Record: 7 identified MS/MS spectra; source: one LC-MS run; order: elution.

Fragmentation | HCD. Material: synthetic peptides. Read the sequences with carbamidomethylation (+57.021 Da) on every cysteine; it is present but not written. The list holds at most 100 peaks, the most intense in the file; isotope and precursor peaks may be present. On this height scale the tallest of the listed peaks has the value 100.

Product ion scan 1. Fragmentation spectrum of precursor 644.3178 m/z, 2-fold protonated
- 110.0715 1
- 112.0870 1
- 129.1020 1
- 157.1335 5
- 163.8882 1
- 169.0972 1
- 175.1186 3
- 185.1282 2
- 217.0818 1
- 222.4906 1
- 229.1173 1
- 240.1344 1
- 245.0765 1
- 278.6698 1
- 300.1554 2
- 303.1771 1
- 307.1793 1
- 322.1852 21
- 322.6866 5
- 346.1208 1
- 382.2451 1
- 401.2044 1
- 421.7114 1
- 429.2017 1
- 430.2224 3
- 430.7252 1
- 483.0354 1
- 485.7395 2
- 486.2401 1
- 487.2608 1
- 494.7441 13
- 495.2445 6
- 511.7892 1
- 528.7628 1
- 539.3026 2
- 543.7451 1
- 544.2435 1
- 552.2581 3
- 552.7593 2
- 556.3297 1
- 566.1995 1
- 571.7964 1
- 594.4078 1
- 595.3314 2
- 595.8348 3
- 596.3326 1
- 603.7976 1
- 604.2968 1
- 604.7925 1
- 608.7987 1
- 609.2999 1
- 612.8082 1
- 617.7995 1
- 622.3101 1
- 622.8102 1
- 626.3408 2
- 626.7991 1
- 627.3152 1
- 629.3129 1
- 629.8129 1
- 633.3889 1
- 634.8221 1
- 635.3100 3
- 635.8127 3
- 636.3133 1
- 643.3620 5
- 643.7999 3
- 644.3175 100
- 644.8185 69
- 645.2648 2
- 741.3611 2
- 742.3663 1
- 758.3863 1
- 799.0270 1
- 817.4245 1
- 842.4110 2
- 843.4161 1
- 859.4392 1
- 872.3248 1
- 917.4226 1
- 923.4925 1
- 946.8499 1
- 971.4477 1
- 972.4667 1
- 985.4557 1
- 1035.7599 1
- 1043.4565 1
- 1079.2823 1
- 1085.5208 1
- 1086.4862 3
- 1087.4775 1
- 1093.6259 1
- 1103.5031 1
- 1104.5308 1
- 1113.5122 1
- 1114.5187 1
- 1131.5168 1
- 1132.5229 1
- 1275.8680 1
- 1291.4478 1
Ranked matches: {"ALDETDSPRQR": "99%"}
Elemental formula: C51H86N18O21; Matched intensity: 87%
Assigned peaks: imm R-NH3 112.0870, a2+ 157.1335, y1+ 175.1186, b2+ 185.1282, int(TD) 217.0818, int(LD) 229.1173, int(DE) 245.0765, b3+ 300.1554, y2+ 303.1771, y5++ 322.1852, y5++ isotope 322.6866, a4+ 401.2044, y7-NH3++ 421.7114, b4+ 429.2017, y7++ 430.2224, y7++ isotope 430.7252, y8-H2O++ 485.7395, y8-H2O++ isotope 486.2401, y8++ 494.7441, y8++ isotope 495.2445, y4-NH3+ 539.3026, y9-NH3++ 543.7451, y9-NH3++ isotope 544.2435, y9++ 552.2581, y9++ isotope 552.7593, y4+ 556.3297, y10++ 608.7987, y10++ isotope 609.2999, y5-NH3+ 626.3408, precursor-H2O++ 635.3100, precursor-H2O++ isotope 635.8127, precursor-H2O++ 2nd isotope 636.3133, precursor++ 644.3175, precursor++ isotope 644.8185, y6-NH3+ 741.3611, y6-NH3+ isotope 742.3663, y6+ 758.3863, y7-NH3+ 842.4110, y7-NH3+ isotope 843.4161, y7+ 859.4392, y8-NH3+ 971.4477, b9+ 985.4557, a10+ 1085.5208, y9-NH3+ 1086.4862, y9+ 1103.5031, b10+ 1113.5122, b10+ isotope 1114.5187

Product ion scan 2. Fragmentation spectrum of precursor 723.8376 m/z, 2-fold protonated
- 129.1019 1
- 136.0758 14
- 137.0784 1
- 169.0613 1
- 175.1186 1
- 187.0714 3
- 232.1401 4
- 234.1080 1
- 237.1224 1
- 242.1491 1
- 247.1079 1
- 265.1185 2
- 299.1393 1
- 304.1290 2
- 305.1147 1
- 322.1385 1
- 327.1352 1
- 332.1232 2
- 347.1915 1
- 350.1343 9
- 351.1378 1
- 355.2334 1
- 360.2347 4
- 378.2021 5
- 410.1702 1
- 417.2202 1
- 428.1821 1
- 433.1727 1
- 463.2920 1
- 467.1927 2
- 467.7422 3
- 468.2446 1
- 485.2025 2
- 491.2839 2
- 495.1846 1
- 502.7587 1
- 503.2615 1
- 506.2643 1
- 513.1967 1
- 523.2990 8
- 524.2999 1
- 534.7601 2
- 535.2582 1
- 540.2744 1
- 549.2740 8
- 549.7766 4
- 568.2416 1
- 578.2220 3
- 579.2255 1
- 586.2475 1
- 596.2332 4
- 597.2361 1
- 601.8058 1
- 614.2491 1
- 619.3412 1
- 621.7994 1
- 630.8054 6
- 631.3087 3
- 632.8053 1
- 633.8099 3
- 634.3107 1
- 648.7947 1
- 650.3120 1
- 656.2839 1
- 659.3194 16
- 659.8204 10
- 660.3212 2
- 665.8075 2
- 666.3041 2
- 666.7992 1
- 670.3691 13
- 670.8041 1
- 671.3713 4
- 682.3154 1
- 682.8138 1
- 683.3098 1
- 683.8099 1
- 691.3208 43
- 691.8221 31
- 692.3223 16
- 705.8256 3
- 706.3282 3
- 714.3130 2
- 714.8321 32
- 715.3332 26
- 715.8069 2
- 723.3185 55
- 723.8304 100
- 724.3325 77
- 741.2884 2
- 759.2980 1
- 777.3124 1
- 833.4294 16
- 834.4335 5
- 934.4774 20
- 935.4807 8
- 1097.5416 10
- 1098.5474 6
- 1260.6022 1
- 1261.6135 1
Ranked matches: {"EGYYTYFYKGR": "99%"}
Elemental formula: C70H91N15O19; Matched intensity: 42%
Assigned peaks: imm Y 136.0758, imm Y isotope 137.0784, b2-H2O+ 169.0613, y1+ 175.1186, b2+ 187.0714, y2+ 232.1401, int(YT-CO) 237.1224, int(YT-H2O) 247.1079, int(YT) 265.1185, int(YY-CO) 299.1393, a3+ 322.1385, int(YY) 327.1352, b3-H2O+ 332.1232, b3+ 350.1343, b3+ isotope 351.1378, y3+ 360.2347, int(YYT-H2O) 410.1702, y6++ 417.2202, int(YYT) 428.1821, y7++ 467.7422, y7++ isotope 468.2446, a4+ 485.2025, b4-H2O+ 495.1846, b4+ 513.1967, y4+ 523.2990, y4+ isotope 524.2999, y8-H2O++ 540.2744, y8++ 549.2740, y8++ isotope 549.7766, a5+ 586.2475, b5-H2O+ 596.2332, b5-H2O+ isotope 597.2361, b5+ 614.2491, y9-H2O++ 621.7994, y9++ 630.8054, y9++ isotope 631.3087, y10-H2O++ 650.3120, y10++ 659.3194, y10++ isotope 659.8204, y10++ 2nd isotope 660.3212, y5+ 670.3691, y5+ isotope 671.3713, precursor-H2O++ 714.8321, precursor-H2O++ isotope 715.3332, b6-H2O+ 759.2980, b6+ 777.3124, y6+ 833.4294, y6+ isotope 834.4335, y7+ 934.4774, y7+ isotope 935.4807, y8+ 1097.5416, y8+ isotope 1098.5474, y9+ 1260.6022, y9+ isotope 1261.6135

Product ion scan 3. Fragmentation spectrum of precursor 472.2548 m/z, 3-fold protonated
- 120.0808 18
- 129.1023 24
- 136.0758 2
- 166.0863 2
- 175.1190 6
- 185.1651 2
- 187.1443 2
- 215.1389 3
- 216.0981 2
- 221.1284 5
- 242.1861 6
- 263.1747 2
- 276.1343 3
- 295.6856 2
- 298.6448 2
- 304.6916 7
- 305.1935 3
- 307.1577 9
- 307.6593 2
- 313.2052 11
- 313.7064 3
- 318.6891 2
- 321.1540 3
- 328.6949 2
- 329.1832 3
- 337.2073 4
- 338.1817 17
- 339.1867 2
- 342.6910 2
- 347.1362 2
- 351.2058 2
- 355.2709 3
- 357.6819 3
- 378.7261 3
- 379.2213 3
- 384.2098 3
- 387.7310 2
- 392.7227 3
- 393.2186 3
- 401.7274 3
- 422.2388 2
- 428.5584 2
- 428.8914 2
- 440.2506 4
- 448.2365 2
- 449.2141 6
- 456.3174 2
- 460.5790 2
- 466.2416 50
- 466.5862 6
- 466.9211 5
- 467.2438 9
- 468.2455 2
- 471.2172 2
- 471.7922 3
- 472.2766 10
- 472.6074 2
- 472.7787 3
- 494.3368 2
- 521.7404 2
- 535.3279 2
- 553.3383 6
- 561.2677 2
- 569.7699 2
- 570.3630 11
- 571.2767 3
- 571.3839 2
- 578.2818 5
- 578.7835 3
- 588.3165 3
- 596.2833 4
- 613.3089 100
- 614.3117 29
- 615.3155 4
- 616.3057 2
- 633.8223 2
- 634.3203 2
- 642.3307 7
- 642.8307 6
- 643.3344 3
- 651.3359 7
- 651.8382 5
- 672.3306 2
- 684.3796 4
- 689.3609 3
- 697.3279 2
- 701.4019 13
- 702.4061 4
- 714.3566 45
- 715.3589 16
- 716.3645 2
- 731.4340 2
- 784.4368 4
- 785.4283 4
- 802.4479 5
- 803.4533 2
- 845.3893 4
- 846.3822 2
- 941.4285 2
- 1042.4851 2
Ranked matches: {"IKITNMTFQYR": "99%"}
Elemental formula: C64H103N17O17S; Matched intensity: 75%
Assigned peaks: imm F 120.0808, imm Y 136.0758, y1+ 175.1190, int(IT-CO) 187.1443, int(IT) 215.1389, int(TN) 216.0981, b2+ 242.1861, int(FQ) 276.1343, y4-NH3++ 298.6448, y4++ 307.1577, y4++ isotope 307.6593, y2-NH3+ 321.1540, int(ITN) 329.1832, y2+ 338.1817, y2+ isotope 339.1867, b6-NH3++ 342.6910, int(TNM) 347.1362, b6++ 351.2058, b3+ 355.2709, y5++ 357.6819, b7-H2O++ 392.7227, b7-NH3++ 393.2186, b7++ 401.7274, y3-NH3+ 449.2141, b4+ 456.3174, y3+ 466.2416, y3+ isotope 467.2438, y3+ 2nd isotope 468.2455, y8-H2O++ 521.7404, b5-NH3+ 553.3383, b5+ 570.3630, y9-H2O++ 578.2818, y9-H2O++ isotope 578.7835, y4-NH3+ 596.2833, y4+ 613.3089, y4+ isotope 614.3117, y4+ 2nd isotope 615.3155, y10-H2O++ 642.3307, y10-H2O++ isotope 642.8307, y10-H2O++ 2nd isotope 643.3344, y10++ 651.3359, y10++ isotope 651.8382, b6-NH3+ 684.3796, y5-NH3+ 697.3279, b6+ 701.4019, b6+ isotope 702.4061, y5+ 714.3566, y5+ isotope 715.3589, y5+ 2nd isotope 716.3645, b7-H2O+ 784.4368, b7-NH3+ 785.4283, b7+ 802.4479, b7+ isotope 803.4533, y6+ 845.3893, y7-H2O+ 941.4285, y8-H2O+ 1042.4851

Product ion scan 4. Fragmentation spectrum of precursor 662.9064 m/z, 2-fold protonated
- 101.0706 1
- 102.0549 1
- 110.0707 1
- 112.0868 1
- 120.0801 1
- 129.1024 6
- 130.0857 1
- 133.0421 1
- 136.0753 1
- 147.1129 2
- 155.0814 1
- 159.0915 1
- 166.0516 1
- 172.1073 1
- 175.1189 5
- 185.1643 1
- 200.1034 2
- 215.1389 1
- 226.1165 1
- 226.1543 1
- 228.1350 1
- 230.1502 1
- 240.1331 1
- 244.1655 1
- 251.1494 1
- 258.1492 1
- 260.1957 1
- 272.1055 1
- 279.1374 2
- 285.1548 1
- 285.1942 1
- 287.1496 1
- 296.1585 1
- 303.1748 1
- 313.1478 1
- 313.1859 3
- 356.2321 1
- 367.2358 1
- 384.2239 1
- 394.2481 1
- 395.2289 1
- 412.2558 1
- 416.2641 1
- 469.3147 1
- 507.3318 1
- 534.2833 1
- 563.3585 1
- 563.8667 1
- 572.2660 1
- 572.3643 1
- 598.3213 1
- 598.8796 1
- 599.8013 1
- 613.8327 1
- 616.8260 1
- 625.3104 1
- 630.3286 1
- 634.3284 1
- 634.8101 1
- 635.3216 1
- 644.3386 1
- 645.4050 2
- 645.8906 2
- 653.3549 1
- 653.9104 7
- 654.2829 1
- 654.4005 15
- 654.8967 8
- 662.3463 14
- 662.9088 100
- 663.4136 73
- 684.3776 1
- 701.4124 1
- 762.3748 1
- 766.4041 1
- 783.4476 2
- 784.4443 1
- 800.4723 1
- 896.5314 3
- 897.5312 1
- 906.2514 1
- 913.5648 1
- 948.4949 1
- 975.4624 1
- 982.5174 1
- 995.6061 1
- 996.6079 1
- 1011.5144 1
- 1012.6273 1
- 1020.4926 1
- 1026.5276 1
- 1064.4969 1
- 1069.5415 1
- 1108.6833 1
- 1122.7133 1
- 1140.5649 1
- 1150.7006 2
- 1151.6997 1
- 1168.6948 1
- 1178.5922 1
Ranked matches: {"QALVLVERLQR": "99%"}
Elemental formula: C58H105N19O16; Matched intensity: 78%
Assigned peaks: a1+ 101.0706, imm E 102.0549, imm R-NH3 112.0868, a2+ 172.1073, y1+ 175.1189, b2+ 200.1034, a3+ 285.1942, b3-NH3+ 296.1585, y2+ 303.1748, b3+ 313.1859, b4-H2O+ 394.2481, b4-NH3+ 395.2289, b4+ 412.2558, y3+ 416.2641, b5-H2O+ 507.3318, y9++ 563.3585, y4+ 572.3643, y10++ 598.8796, precursor-H2O++ 653.9104, precursor-NH3++ 654.4005, precursor-NH3++ isotope 654.8967, precursor++ 662.9088, precursor++ isotope 663.4136, y5-NH3+ 684.3776, y5+ 701.4124, y6-NH3+ 783.4476, y6-NH3+ isotope 784.4443, y6+ 800.4723, y7-NH3+ 896.5314, y7-NH3+ isotope 897.5312, y7+ 913.5648, y8-NH3+ 995.6061, y8-NH3+ isotope 996.6079, y8+ 1012.6273, y9-NH3+ 1108.6833, b10+ 1150.7006, b10+ isotope 1151.6997

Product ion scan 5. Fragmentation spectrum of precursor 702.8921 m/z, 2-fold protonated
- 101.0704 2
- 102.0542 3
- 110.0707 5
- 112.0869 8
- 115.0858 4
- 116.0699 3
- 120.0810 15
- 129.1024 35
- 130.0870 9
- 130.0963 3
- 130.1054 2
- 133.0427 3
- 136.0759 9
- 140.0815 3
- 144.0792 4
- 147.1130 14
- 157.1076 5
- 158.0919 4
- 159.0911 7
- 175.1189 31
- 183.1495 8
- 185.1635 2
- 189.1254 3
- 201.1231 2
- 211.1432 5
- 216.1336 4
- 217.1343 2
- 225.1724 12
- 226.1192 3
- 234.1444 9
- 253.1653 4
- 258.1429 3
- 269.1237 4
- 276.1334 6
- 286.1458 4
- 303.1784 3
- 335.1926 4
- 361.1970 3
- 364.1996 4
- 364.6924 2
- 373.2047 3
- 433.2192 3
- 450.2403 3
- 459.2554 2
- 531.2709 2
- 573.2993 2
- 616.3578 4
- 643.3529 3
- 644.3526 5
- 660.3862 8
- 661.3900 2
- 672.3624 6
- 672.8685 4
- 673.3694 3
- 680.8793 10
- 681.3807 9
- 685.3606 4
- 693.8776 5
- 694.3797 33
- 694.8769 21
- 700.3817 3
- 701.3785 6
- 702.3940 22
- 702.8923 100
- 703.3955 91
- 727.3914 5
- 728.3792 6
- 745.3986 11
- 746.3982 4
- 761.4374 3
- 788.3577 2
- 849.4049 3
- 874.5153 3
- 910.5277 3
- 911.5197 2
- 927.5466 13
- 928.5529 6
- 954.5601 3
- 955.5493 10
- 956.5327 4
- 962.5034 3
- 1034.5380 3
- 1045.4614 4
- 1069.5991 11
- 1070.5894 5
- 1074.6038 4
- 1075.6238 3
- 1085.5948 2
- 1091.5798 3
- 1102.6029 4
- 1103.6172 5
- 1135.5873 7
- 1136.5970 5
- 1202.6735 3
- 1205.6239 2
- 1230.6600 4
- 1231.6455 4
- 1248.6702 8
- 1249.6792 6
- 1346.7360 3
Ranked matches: {"RITCLTPIFQR": "99%"}
Elemental formula: C62H105N19O16S; Matched intensity: 62%
Assigned peaks: imm Q 101.0704, imm R-NH3 112.0869, imm F 120.0810, imm C(cam) 133.0427, y1-H2O+ 157.1076, y1-NH3+ 158.0919, y1+ 175.1189, b2-NH3+ 253.1653, y2-NH3+ 286.1458, y2+ 303.1784, b6-H2O++ 364.1996, b6-NH3++ 364.6924, b6++ 373.2047, y3-NH3+ 433.2192, y3+ 450.2403, b4+ 531.2709, a5+ 616.3578, y5-NH3+ 643.3529, b5+ 644.3526, y5+ 660.3862, y5+ isotope 661.3900, precursor-H2O++ 693.8776, precursor-NH3++ 694.3797, precursor-NH3++ isotope 694.8769, precursor++ 702.8923, precursor++ isotope 703.3955, b6-H2O+ 727.3914, b6-NH3+ 728.3792, b6+ 745.3986, b6+ isotope 746.3982, y6+ 761.4374, y7+ 874.5153, a8+ 927.5466, a8+ isotope 928.5529, b8+ 955.5493, y8+ 1034.5380, a9+ 1074.6038, b9-NH3+ 1085.5948, b9+ 1102.6029, y9+ 1135.5873, y9+ isotope 1136.5970, a10+ 1202.6735, b10+ 1230.6600, y10-NH3+ 1231.6455, y10+ 1248.6702, y10+ isotope 1249.6792

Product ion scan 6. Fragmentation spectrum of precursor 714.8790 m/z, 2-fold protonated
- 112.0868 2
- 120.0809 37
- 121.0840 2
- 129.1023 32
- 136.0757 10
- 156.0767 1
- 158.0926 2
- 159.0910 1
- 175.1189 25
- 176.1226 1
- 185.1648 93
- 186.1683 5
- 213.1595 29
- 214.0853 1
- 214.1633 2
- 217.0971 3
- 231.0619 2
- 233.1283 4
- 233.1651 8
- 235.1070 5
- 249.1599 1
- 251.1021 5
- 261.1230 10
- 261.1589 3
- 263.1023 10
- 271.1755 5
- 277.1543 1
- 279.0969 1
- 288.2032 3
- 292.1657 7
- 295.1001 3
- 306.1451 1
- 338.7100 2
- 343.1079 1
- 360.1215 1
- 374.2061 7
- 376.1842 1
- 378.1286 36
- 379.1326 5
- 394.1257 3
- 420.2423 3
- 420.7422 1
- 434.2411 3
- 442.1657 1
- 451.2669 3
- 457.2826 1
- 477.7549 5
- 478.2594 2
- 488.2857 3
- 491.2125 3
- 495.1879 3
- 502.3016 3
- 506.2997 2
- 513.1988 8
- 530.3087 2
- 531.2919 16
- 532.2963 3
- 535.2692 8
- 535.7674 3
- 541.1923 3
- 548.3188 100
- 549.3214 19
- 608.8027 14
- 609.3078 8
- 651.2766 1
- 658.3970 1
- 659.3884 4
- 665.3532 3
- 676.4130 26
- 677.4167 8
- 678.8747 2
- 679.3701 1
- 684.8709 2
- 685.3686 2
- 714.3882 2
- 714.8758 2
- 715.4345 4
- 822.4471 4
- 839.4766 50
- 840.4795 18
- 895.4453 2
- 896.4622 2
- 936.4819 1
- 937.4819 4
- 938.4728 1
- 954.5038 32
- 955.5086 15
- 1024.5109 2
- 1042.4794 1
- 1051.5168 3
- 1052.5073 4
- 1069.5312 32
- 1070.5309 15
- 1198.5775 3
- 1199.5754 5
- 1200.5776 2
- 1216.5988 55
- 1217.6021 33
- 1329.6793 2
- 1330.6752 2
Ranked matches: {"VIFDDYKPYLR": "99%"}
Elemental formula: C69H101N15O18; Matched intensity: 90%
Assigned peaks: imm R-NH3 112.0868, imm F 120.0809, imm F isotope 121.0840, imm Y 136.0757, y1-NH3+ 158.0926, y1+ 175.1189, y1+ isotope 176.1226, a2+ 185.1648, a2+ isotope 186.1683, b2+ 213.1595, b2+ isotope 214.1633, int(DD) 231.0619, int(PY-CO) 233.1283, int(IF-CO) 233.1651, int(FD-CO) 235.1070, int(YL-CO) 249.1599, int(DY-CO) 251.1021, int(PY) 261.1230, int(IF) 261.1589, int(FD) 263.1023, y2-NH3+ 271.1755, int(YL) 277.1543, int(DY) 279.0969, y2+ 288.2032, int(YK) 292.1657, y5++ 338.7100, int(PYL) 374.2061, int(IFD) 376.1842, int(FDD) 378.1286, int(FDD) isotope 379.1326, int(DDY) 394.1257, y6++ 420.2423, y6++ isotope 420.7422, y3-NH3+ 434.2411, y3+ 451.2669, y7++ 477.7549, y7++ isotope 478.2594, int(IFDD) 491.2125, int(KPYL) 502.3016, y4-H2O+ 530.3087, y4-NH3+ 531.2919, y4-NH3+ isotope 532.2963, y8++ 535.2692, y8++ isotope 535.7674, int(FDDY) 541.1923, y4+ 548.3188, y4+ isotope 549.3214, y9++ 608.8027, y9++ isotope 609.3078, y5-NH3+ 659.3884, y5+ 676.4130, y5+ isotope 677.4167, precursor++ 714.8758, y6-NH3+ 822.4471, y6+ 839.4766, y6+ isotope 840.4795, y7-NH3+ 937.4819, y7+ 954.5038, y7+ isotope 955.5086, y8-H2O+ 1051.5168, y8-NH3+ 1052.5073, y8+ 1069.5312, y8+ isotope 1070.5309, y9-H2O+ 1198.5775, y9-NH3+ 1199.5754, y9-NH3+ isotope 1200.5776, y9+ 1216.5988, y9+ isotope 1217.6021, y10+ 1329.6793, y10+ isotope 1330.6752

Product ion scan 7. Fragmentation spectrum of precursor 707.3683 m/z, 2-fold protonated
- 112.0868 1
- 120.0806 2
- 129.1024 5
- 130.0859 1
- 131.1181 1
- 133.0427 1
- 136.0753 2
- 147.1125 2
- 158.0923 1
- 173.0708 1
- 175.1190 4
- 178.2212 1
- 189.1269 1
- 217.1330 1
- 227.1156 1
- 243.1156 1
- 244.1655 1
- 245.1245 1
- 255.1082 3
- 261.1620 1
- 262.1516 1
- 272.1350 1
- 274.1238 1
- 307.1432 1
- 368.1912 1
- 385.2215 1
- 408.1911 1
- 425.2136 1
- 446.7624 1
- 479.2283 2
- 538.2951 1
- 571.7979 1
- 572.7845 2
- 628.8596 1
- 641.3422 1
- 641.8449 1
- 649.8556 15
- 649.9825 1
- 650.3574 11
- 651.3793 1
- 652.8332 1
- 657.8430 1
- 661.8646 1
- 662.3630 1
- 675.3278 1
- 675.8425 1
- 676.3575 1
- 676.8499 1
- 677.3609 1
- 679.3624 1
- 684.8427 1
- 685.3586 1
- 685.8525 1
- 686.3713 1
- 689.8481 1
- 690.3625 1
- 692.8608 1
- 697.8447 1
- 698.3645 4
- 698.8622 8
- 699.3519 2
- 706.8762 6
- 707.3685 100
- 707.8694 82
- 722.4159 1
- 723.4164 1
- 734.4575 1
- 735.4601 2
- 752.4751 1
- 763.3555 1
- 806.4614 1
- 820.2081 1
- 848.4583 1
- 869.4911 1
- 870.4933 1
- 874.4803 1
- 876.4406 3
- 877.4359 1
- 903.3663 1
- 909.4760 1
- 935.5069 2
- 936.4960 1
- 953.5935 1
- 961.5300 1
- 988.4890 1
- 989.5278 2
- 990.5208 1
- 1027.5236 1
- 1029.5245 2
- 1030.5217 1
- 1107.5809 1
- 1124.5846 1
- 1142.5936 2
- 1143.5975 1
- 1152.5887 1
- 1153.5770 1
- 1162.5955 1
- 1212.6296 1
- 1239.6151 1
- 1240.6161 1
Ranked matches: {"DRLCFAILYSR": "99%"}
Elemental formula: C63H100N18O17S; Matched intensity: 83%
Assigned peaks: imm R-NH3 112.0868, imm F 120.0806, imm C(cam) 133.0427, imm Y 136.0753, y1-NH3+ 158.0923, y1+ 175.1190, y2-NH3+ 245.1245, b2-NH3+ 255.1082, y2+ 262.1516, b2+ 272.1350, int(LC) 274.1238, b3-NH3+ 368.1912, b3+ 385.2215, y3-NH3+ 408.1911, y3+ 425.2136, y4+ 538.2951, y9++ 571.7979, y10-NH3++ 641.3422, y10-NH3++ isotope 641.8449, y10++ 649.8556, y10++ isotope 650.3574, y5+ 651.3793, precursor-H2O++ 698.3645, precursor-NH3++ 698.8622, precursor++ 707.3685, precursor++ isotope 707.8694, y6+ 722.4159, y6+ isotope 723.4164, b6+ 763.3555, y7+ 869.4911, y7+ isotope 870.4933, b7+ 876.4406, a8+ 961.5300, b8+ 989.5278, y8+ 1029.5245, y8+ isotope 1030.5217, y9-H2O+ 1124.5846, y9+ 1142.5936, y9+ isotope 1143.5975, b9+ 1152.5887, b10+ 1239.6151, b10+ isotope 1240.6161